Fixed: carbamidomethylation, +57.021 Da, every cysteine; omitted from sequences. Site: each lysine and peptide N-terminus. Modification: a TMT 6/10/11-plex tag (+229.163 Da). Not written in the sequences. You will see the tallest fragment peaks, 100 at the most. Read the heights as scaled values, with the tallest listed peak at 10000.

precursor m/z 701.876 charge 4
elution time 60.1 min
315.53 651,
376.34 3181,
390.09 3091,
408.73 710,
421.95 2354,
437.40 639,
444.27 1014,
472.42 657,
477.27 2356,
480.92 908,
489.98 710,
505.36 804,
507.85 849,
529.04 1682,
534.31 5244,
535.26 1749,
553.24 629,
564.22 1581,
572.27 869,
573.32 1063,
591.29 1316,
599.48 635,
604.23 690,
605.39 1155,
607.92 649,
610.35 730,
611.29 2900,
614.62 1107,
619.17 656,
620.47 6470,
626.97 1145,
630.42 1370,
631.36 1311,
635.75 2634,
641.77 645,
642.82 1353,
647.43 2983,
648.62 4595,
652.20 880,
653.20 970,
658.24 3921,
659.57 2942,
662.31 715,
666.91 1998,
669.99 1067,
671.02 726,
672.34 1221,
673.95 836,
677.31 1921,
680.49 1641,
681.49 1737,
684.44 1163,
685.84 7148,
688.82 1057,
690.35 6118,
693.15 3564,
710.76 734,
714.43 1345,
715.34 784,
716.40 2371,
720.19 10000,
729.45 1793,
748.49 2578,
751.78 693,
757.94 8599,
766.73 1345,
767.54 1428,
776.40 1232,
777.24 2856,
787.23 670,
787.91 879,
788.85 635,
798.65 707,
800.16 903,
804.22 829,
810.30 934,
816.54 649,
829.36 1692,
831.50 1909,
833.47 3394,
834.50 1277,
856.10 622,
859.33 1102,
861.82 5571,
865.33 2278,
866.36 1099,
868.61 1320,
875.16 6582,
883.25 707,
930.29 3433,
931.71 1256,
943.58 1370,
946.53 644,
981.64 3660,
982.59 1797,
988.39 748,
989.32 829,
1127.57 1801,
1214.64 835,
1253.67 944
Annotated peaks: 376.34 -> y1; 477.27 -> y2; 534.31 -> y3; 647.43 -> y4; 776.40 -> y5; 833.47 -> y6; 946.53 -> y7; 599.48 -> y9++; 831.50 -> y13++; 875.16 -> y14++; 931.71 -> y15++; 988.39 -> y16++; 716.40 -> b5; 829.36 -> b6; 943.58 -> b7; 861.82 -> b14++; 930.29 -> b15++; 630.42 -> y4-NH3; 816.54 -> y6-NH3; 535.26 -> y3 isotope; 834.50 -> y6 isotope
Suggested sequence: AQTEGINISEEALNHLGEIGTK with a sodium ion in place of a proton (+21.982 Da) (unlocalised) - 0.90
From protein: RuvB-like 1 (RUVBL1, Q9Y265)
Taxon: Homo sapiens
Observed mass: 2803.475 Da

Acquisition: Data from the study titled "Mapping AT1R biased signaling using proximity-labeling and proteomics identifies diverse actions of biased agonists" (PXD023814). The sample was prepared from Homo sapiens. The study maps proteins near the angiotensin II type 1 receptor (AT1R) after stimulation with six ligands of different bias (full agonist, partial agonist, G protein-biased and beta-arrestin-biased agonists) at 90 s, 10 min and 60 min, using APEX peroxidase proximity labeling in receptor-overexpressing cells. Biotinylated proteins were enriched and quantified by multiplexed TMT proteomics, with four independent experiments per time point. The digest was prepared with trypsin. The method of fragmentation was CID. The fragment scans are low resolution (about ±0.5 m/z).